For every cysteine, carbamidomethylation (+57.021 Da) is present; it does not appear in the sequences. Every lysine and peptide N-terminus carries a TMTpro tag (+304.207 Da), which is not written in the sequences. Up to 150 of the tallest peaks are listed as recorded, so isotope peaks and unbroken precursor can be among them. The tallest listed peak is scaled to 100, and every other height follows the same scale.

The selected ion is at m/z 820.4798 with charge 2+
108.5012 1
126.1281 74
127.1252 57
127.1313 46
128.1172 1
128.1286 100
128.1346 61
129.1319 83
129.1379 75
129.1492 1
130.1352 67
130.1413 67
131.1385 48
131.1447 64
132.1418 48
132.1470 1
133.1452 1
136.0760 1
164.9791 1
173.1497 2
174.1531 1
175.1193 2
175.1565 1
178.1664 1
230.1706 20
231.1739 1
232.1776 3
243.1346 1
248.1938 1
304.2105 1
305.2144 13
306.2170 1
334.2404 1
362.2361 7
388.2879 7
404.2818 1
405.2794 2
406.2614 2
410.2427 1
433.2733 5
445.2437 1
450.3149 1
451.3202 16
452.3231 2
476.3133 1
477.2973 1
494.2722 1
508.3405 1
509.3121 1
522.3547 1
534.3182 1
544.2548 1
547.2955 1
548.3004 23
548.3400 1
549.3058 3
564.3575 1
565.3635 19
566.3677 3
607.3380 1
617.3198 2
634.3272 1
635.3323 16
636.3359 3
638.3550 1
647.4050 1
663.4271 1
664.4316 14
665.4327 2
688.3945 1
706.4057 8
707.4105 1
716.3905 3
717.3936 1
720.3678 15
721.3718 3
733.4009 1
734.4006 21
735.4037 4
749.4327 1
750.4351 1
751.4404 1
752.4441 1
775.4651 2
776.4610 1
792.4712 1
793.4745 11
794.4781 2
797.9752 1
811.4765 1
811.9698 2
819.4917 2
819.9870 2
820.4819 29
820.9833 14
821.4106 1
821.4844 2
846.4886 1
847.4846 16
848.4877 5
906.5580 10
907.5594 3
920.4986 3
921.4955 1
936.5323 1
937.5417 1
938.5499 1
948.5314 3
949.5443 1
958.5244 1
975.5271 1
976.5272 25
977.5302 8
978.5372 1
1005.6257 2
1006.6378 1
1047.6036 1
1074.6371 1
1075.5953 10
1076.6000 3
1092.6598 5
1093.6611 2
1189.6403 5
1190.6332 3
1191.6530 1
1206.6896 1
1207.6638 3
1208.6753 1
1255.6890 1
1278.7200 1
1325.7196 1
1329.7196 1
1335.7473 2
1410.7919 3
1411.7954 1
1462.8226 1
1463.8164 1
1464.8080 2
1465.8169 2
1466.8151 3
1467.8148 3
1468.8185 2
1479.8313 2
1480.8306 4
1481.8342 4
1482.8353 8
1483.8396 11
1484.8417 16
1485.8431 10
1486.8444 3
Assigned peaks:
y1	451.3202
y2	565.3635
y3	664.4316
y4	793.4745
y5	906.5580
y6	1005.6257
y7	1092.6598
y9	1278.7200
b1	362.2361
b2	433.2733
b3	548.3004
b4	635.3323
b5	734.4006
b6	847.4846
b7	976.5272
b8	1075.5953
b9	1189.6403
y2-NH3	548.3400
y3-NH3	647.4050
y4-H2O	775.4651
b4-H2O	617.3198
b5-H2O	716.3905
b7-H2O	958.5244
a1	334.2404
a2	405.2794
a4	607.3380
a5	706.4057
a6	819.4917
a7	948.5314
a8	1047.6036
parent-H2O(2+)	811.4765
parent-NH3(2+)	811.9698
parent(2+)	820.4819
LE internal	243.1346
tag ion	305.2144
tag reporter	126.1281
tag reporter	127.1252
tag reporter	127.1313
tag reporter	128.1286
tag reporter	128.1346
tag reporter	129.1319
tag reporter	129.1379
tag reporter	130.1352
tag reporter	130.1413
tag reporter	131.1385
tag reporter	131.1447
tag reporter	132.1418
tag reporter	132.1470
tag reporter	133.1452
tag ion 13C	306.2170
y1 13C	452.3231
b3 13C	549.3058
y2 13C	566.3677
b4 13C	636.3359
y3 13C	665.4327
a5 13C	707.4105
b5-H2O 13C	717.3936
b5 13C	735.4037
y4 13C	794.4781
parent(2+) 13C	820.9833
parent(2+) 13C2	821.4844
b6 13C	848.4877
y5 13C	907.5594
b7 13C	977.5302
b7 13C2	978.5372
y6 13C	1006.6378
b8 13C	1076.6000
y7 13C	1093.6611
b9 13C	1190.6332
Call: GADSVLEVNK - 99%
Mods: only the fixed ones
Elemental formula: C59[13C]14H124N14[15N]4O23
Theoretical neutral mass: 1638.9438 Da
Explained intensity: 86%
Cleavages seen: 9 of 9
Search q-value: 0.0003
Measured neutral mass: 1638.945 Da
Order not fixed by the main ion series: none

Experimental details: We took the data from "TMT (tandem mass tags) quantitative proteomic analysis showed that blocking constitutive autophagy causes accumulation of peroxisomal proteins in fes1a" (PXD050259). The specimen is from Arabidopsis thaliana. Experimental condition: material: seedlings; medium: MS solid medium. Proteolytic enzyme: trypsin. MS/MS on Q Exactive HF, fragmentation by HCD.